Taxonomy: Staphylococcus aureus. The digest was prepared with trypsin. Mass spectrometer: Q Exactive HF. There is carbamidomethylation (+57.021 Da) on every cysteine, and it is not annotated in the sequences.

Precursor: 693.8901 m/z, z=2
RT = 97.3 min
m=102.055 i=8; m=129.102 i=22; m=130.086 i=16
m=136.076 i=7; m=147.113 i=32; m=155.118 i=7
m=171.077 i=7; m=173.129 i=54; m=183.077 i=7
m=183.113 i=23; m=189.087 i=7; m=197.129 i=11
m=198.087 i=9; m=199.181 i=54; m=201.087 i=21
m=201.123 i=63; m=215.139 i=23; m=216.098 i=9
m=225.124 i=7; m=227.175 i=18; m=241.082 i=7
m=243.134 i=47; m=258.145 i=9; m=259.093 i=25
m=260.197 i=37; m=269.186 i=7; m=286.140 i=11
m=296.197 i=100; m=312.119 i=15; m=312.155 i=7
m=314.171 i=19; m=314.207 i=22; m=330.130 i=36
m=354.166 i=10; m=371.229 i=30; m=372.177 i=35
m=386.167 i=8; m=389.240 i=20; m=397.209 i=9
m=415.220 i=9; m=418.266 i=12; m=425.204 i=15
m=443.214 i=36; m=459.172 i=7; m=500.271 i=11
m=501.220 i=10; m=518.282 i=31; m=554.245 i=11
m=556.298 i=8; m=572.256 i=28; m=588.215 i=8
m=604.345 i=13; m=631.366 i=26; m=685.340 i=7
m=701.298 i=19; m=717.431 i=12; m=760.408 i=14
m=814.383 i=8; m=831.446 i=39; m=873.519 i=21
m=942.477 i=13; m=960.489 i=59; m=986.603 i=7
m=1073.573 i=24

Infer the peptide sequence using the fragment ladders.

A neutral mass of 1385.766 Da follows from the precursor at m/z 693.8901 with charge 2+.

Start at 19.018 (water plus a proton) and follow the y series from the C-terminus:
y1 147.113: +128.095 = K
y2 260.197: +113.084 = L/I
y3 389.240: +129.043 = E
y4 518.282: +129.042 = E
y5 631.366: +113.084 = L/I
y6 760.408: +129.042 = E
y7 831.446: +71.038 = A
y8 960.489: +129.043 = E
y9 1073.573: +113.084 = L/I
Beyond the last y ion, up to the whole peptide (MH+): 313.20 = residues not identified by this step

We read the b series from the N-terminus, starting from a proton (1.007):
b2 201.123: +200.116 = possibly L/I + S, or T + V (order not shown)
b3 314.207: +113.084 = L/I

Result: [gap 200.116]LLEAELEELK, incomplete where a mass is shown. I and L are not distinguished.

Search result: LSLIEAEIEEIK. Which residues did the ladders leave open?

LS accounts for the 200.116 gap (calc. 200.116).
The whole peptide comes to 1385.765 Da, against 1385.766 measured.

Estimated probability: 99%
Assigned peaks:
102.055,imm. E
129.102,y1-H2O
130.086,y1-NH3
147.113,y1
173.129,a2
183.077,internal EA-H2O
183.113,b2-H2O
199.181,internal LI-CO
201.087,internal EA
201.123,b2
215.139,internal IE-CO
225.124,internal IE-H2O
227.175,internal LI
241.082,internal EE-H2O
243.134,internal IE
259.093,internal EE
260.197,y2
296.197,b3-H2O
312.119,internal EAE-H2O
314.171,internal IEA
314.207,b3
330.130,internal EAE
354.166,internal EIE-H2O
371.229,y3-H2O
372.177,internal EIE
389.240,y3
443.214,internal IEAE
500.271,y4-H2O
501.220,internal EIEE
518.282,y4
631.366,y5
760.408,y6
831.446,y7
942.477,y8-H2O
960.489,y8
1073.573,y9